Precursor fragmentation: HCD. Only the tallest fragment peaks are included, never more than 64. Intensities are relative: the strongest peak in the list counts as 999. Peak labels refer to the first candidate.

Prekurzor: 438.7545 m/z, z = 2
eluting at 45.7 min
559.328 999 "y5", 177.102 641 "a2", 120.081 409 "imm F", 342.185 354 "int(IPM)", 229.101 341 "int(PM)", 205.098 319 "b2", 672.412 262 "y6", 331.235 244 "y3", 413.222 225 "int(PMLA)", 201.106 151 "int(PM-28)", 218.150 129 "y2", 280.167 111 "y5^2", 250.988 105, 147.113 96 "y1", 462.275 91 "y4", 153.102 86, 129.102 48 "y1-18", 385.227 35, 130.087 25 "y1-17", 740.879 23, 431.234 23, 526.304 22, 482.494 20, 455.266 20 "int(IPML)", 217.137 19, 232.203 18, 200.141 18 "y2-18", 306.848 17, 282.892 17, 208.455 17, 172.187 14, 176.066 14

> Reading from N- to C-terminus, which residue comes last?
Lysine (K).

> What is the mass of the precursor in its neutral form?
The calculation (m/z − 1.00728) × 2 returns 875.494 Da.

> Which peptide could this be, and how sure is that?
GFIPMLAK
Probability: 99%

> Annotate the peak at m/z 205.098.
Peak at m/z 205.098, assigned b2: the first 2 residues (GF), charge 1+.